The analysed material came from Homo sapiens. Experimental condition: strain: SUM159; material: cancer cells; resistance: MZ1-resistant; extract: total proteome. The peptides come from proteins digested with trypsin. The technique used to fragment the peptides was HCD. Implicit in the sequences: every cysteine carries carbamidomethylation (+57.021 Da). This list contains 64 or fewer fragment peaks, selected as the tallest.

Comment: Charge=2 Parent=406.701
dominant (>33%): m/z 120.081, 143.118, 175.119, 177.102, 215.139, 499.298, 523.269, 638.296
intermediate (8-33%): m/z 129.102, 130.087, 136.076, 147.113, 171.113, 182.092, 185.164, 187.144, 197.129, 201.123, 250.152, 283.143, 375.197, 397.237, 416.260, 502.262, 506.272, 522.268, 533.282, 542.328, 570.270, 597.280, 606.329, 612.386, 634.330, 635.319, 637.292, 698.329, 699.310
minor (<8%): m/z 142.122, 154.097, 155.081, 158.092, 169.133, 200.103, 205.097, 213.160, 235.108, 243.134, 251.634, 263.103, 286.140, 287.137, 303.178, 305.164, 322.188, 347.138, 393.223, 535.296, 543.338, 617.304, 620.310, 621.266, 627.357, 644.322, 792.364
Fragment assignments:
158.092 → y1-NH3
175.119 → y1
215.139 → a2
243.134 → b2
570.270 → y5
621.266 → b6-NH3
638.296 → b6
699.310 → y6
Sequence: IEHSNGR (50%); or anything else (50%)
Precursor neutral mass: 811.387 Da